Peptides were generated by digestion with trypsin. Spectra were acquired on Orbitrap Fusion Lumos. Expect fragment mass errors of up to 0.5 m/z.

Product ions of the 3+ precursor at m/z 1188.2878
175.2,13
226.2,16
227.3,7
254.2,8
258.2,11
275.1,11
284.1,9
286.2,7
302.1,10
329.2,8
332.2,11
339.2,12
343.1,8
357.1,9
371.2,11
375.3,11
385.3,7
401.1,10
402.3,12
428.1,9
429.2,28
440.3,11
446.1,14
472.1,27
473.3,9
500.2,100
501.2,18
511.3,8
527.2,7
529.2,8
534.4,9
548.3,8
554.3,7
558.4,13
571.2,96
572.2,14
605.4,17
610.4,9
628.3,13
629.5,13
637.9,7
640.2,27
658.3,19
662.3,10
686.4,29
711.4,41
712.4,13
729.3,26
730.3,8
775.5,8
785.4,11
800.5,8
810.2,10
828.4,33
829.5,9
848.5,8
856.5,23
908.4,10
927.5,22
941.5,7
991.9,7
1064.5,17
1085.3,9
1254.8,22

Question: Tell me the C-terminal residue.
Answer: Arginine (R)

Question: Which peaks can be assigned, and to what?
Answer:
y1	175.2
y3	402.3
y5	558.4
y7	686.4
y8	785.4
y9	856.5
y10	927.5
y11	1064.5
y19^2	991.9
b2	275.1
b3	332.2
b4	429.2
b5	500.2
b6	571.2
b6^2	286.2
b7	658.3
b8	729.3
b9	828.4
b10	941.5
y3-NH3	385.3
b6-NH3	554.3
b8-H2O	711.4
a4	401.1
b6 isotope	572.2
b8-H2O isotope	712.4
b8 isotope	730.3
b9 isotope	829.5

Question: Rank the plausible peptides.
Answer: (-17.03)-QYGPAASAVILPQLTSQNVTFDDVHAAVGAGVQVR, 0.90

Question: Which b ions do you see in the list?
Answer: b2, b3, b4, b5, b6, b7, b8, b9 and b10.

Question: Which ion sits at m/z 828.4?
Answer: The peak at m/z 828.4 comes from b9, that is, the first 9 residues (QYGPAASAV), charge 1+.

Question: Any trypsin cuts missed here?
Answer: Zero.